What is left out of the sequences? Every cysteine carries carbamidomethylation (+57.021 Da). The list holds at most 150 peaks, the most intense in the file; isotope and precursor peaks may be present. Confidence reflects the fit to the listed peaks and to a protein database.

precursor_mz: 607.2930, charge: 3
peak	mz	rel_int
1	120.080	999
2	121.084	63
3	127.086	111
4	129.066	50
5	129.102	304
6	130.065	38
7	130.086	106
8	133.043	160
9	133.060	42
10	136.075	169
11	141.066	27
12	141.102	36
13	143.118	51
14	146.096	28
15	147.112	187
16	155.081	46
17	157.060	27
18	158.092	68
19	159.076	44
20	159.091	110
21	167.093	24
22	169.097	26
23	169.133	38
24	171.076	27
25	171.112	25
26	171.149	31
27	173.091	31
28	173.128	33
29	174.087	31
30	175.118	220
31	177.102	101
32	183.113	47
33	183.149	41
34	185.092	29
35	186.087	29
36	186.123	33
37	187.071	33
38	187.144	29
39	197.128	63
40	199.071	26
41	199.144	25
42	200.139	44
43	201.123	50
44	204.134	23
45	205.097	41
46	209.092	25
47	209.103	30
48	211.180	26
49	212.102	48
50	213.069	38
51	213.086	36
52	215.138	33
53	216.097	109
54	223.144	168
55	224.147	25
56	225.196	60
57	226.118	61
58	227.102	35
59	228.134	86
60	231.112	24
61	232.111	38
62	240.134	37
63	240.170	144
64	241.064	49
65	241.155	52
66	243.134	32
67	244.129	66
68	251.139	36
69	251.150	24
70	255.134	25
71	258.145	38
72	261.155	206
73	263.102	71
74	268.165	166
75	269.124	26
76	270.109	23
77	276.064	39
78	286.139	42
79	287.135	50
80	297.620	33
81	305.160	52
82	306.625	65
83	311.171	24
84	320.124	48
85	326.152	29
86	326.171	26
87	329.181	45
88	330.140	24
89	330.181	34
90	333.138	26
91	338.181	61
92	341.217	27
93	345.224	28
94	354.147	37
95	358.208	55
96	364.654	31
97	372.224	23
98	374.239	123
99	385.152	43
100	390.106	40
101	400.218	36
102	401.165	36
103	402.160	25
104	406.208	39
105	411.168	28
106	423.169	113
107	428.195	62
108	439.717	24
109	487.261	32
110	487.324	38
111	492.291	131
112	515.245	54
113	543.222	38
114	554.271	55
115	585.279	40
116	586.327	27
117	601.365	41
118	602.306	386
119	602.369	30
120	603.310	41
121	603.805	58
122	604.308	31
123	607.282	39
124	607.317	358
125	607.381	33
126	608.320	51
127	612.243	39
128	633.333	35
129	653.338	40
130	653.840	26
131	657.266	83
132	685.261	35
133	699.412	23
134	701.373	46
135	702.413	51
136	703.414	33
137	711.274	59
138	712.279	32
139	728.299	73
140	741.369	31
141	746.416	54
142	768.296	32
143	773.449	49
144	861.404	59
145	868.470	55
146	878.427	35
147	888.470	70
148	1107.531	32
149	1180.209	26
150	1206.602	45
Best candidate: (+26.02)-QLCDNAGFDATNILNK
Chance of being right: 0.90
Modified residues: an acetaldehyde adduct on the N-terminus; Error: +0.1 ppm; Explained intensity: 39%; Bond coverage: 14 of 15; Protein: T-complex protein 1 subunit eta (CCT7, Q99832); Residues: 448-463; Taxon: Homo sapiens; Measured neutral mass: 1818.857 Da; Order not shown by the fragments: G7-F8
Fragment assignments: 120.080 = imm. F | 121.084 = imm. F isotope | 127.086 = a1 | 129.102 = y1-H2O | 130.086 = y1-NH3 | 133.043 = imm. C(cam) | 147.112 = y1 | 155.081 = b1 | 240.170 = a2 | 244.129 = y2-NH3 | 251.139 = b2-NH3 | 261.155 = y2 | 268.165 = b2 | 269.124 = ATN-H2O internal | 287.135 = ATN internal | 311.171 = TNI-H2O internal | 320.124 = GFD internal | 329.181 = TNI internal | 341.217 = NIL internal | 374.239 = y3 | 390.106 = CDN internal | 400.218 = ATNI internal | 402.160 = DATN internal | 411.168 = b3-NH3 | 428.195 = b3 | 487.324 = y4 | 543.222 = b4 | 601.365 = y5 | 602.369 = y5 isotope | 657.266 = b5 | 702.413 = y6 | 703.414 = y6 isotope | 711.274 = b6-NH3 | 712.279 = b6-NH3 isotope | 728.299 = b6 | 768.296 = b7-NH3 | 773.449 = y7 | 888.470 = y8

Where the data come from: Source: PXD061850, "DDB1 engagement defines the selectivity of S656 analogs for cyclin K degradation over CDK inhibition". The sample was sourced from Homo sapiens. Recorded for this sample: strain: OCI-AML5; material: cells. The sample was digested using trypsin. Run on Q Exactive HF, fragmented with HCD.